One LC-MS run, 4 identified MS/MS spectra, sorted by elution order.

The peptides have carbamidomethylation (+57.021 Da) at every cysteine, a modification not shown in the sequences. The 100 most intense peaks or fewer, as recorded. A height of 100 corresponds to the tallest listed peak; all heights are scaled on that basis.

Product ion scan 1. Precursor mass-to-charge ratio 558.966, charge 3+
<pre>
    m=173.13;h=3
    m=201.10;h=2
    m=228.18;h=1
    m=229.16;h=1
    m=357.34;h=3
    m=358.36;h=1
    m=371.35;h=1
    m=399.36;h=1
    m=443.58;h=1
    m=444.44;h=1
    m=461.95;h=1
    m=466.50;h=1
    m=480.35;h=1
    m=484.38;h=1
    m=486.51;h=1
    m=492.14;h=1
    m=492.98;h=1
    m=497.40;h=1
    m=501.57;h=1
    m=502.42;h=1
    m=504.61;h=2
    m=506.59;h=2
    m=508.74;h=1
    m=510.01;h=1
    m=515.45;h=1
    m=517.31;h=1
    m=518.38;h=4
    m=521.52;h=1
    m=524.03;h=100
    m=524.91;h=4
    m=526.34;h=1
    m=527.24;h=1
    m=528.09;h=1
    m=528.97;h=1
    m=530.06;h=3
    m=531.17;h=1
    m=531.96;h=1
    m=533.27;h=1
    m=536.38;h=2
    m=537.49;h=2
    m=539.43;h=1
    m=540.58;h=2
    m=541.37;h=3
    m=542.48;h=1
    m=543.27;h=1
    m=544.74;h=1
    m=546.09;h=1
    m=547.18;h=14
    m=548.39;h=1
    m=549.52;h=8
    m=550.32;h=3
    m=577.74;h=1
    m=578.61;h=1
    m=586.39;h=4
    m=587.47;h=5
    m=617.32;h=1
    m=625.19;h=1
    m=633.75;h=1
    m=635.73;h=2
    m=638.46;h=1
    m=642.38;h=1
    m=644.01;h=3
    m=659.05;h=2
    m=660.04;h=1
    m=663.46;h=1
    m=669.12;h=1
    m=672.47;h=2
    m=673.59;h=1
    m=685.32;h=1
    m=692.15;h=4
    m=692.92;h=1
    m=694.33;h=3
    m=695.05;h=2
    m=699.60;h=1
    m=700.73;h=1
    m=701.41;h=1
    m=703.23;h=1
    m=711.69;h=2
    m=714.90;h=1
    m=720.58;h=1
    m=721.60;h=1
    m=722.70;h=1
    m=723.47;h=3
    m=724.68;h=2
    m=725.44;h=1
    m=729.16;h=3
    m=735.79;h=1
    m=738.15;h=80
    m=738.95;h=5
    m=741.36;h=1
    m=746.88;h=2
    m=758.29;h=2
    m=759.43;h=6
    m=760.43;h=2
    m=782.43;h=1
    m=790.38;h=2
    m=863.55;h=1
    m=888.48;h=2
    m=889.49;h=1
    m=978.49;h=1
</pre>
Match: SISTIDGSELPGKDKK
Match confidence: 90%
Not ruled out: none in contention
Bond coverage: 4 of 15
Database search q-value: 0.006
Residues the ladder does not order: S1-I2, T4-I5, D6-G12, K13-K16
Labelled peaks:
| m/z | ion |
|---|---|
| 518.38 | y4 |
| 587.47 | y11^2 |
| 694.33 | y13^2 |
| 738.15 | y14^2 |
| 201.10 | b2 |
| 524.03 | y15-18^3 |
| 173.13 | a2 |

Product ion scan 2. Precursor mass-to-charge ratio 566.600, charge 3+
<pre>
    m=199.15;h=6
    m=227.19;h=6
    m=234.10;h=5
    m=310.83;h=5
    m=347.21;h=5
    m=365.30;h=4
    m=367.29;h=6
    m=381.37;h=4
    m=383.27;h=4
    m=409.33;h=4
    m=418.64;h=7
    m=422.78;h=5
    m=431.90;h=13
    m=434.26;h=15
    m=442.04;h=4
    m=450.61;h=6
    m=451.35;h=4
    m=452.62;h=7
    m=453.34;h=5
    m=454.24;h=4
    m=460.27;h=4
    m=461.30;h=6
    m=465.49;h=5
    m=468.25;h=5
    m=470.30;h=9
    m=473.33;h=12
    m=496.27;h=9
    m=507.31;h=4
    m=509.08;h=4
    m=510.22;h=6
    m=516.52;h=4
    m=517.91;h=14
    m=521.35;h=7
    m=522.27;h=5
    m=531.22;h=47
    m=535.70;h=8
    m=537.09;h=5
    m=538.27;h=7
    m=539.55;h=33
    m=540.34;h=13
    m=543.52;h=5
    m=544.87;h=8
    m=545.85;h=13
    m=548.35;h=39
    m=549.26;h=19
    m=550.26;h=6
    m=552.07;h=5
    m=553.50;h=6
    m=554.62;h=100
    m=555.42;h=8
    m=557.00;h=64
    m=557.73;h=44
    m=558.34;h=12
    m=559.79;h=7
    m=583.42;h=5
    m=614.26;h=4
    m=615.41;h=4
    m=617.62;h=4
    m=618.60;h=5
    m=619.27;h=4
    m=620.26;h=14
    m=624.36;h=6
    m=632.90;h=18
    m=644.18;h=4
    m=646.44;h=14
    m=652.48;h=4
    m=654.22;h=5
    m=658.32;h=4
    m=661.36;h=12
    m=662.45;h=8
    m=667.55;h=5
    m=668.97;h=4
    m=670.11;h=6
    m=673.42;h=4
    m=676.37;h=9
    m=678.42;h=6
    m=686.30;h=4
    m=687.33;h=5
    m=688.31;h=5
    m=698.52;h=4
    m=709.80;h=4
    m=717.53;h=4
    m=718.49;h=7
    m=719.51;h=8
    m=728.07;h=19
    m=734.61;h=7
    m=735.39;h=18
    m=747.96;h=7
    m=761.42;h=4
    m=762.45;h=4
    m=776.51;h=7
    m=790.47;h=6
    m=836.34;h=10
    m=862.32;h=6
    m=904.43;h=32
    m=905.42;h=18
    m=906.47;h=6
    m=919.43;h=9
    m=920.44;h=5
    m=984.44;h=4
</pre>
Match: KGTVNNFTTDWSDGR
Match confidence: 99%
Not ruled out: none in contention
Bond coverage: 7 of 14
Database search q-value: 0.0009
Residues the ladder does not order: K1-N6, D13-R15
Labelled peaks:
| m/z | ion |
|---|---|
| 347.21 | y3 |
| 434.26 | y4 |
| 620.26 | y5 |
| 735.39 | y6 |
| 836.34 | y7 |
| 614.26 | b6 |
| 761.42 | b7 |
| 431.90 | b8^2 |
| 539.55 | b10^2 |
| 632.90 | b11^2 |
| 676.37 | b12^2 |
| 919.43 | y8-18 |
| 473.33 | b9-18^2 |
| 531.22 | b10-18^2 or b10-17^2 |
| 920.44 | y8-18 isotope |

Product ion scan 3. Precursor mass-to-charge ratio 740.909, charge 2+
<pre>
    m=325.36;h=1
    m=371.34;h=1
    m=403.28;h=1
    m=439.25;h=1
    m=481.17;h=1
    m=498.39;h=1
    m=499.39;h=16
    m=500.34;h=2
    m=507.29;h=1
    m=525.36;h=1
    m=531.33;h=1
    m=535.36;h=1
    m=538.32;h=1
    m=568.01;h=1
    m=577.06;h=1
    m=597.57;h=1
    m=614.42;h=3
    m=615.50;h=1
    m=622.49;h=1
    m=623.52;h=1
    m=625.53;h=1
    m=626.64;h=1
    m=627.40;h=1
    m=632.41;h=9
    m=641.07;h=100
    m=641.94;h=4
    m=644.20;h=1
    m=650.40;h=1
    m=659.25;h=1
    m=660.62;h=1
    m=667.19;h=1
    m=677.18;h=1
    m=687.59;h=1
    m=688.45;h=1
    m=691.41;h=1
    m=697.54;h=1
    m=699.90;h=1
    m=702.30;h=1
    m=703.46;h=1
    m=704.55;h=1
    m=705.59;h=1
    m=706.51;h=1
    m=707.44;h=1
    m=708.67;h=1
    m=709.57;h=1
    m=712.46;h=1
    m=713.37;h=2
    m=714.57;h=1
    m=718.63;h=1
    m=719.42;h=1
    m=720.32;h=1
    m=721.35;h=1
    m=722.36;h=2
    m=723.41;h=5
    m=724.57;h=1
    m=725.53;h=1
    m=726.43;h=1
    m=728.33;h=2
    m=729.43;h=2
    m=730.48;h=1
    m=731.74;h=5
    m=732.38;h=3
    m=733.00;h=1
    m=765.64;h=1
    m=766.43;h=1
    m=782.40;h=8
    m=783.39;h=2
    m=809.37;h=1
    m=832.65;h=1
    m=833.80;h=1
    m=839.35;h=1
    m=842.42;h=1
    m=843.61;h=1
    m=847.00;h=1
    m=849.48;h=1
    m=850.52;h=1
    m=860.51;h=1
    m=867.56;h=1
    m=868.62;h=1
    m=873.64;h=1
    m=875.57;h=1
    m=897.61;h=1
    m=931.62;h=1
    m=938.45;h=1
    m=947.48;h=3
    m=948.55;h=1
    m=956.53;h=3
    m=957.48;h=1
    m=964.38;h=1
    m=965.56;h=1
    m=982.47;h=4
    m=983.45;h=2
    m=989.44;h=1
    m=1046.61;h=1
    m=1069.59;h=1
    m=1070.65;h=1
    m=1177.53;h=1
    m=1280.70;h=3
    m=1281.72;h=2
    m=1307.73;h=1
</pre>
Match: SIPNINVEDPVRK
Match confidence: 90%
Not ruled out: none in contention
Bond coverage: 4 of 12
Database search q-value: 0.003
Residues the ladder does not order: S1-I2, P3-I5, N6-E8, P10-K13
Labelled peaks:
| m/z | ion |
|---|---|
| 499.39 | y4 |
| 614.42 | y5 |
| 956.53 | y8 |
| 1280.70 | y11 |
| 641.07 | y11^2 |
| 982.47 | b9 |
| 500.34 | y4 isotope |
| 615.50 | y5 isotope |
| 957.48 | y8 isotope |
| 983.45 | b9 isotope |
| 1281.72 | y11 isotope |

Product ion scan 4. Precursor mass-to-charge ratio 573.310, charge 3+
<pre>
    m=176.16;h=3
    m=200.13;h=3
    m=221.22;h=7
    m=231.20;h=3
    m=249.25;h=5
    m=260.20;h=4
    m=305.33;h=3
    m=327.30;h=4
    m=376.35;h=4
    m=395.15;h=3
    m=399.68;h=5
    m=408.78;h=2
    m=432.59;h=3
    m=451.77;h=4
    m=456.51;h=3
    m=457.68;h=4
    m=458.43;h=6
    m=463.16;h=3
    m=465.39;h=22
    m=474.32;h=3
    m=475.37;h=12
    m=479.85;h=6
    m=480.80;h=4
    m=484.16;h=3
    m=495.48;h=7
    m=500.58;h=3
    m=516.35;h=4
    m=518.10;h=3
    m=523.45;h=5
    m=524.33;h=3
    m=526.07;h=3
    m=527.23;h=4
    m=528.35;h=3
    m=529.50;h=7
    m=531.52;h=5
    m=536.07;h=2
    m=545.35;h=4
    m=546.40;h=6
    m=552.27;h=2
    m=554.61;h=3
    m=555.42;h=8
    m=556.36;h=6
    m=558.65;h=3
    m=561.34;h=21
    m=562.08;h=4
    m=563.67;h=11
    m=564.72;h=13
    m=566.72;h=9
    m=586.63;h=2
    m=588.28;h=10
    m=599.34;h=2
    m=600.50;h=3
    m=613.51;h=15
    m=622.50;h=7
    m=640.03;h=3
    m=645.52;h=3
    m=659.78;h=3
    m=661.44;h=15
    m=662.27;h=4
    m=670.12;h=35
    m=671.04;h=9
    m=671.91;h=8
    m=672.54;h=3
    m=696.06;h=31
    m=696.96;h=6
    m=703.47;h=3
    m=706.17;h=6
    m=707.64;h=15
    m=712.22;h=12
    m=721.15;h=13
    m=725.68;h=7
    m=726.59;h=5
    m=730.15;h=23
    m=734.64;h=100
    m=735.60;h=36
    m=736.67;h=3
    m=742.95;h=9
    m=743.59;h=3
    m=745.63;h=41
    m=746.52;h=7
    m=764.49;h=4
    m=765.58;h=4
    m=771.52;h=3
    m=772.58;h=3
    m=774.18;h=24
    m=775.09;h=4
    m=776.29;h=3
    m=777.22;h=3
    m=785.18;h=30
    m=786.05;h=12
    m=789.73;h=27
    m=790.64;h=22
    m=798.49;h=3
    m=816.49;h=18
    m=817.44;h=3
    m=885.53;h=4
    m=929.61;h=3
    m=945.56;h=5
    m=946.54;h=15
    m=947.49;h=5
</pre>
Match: MQPTTGSLIQSVVAASK
Match confidence: 99%
Not ruled out: none in contention
Bond coverage: 9 of 16
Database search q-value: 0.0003
Residues the ladder does not order: M1-Q2, P3-S7, S11-V12, S16-K17
Labelled peaks:
| m/z | ion |
|---|---|
| 305.33 | y3 |
| 376.35 | y4 |
| 475.37 | y5 |
| 661.44 | y7 |
| 789.73 | y8 |
| 730.15 | y15^2 |
| 260.20 | b2 |
| 703.47 | b7 |
| 816.49 | b8 |
| 929.61 | b9 |
| 465.39 | b9^2 |
| 707.64 | b14^2 |
| 742.95 | b15^2 |
| 721.15 | y15-18^2 |
| 785.18 | y16-18^2 |
| 613.51 | b12-18^2 |
| 588.28 | a6 |
| 662.27 | y7 isotope |
| 817.44 | b8 isotope |

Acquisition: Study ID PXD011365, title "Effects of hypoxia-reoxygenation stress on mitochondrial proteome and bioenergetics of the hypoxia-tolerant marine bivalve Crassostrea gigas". The biological material was derived from Magallana gigas. The sample: material: gill mitochondria; extract: phosphoprotein-enriched mitochondrial proteins. The proteins underwent trypsin digestion. Fragmentation was carried out by CID. Fragment m/z values are accurate only to about 0.5.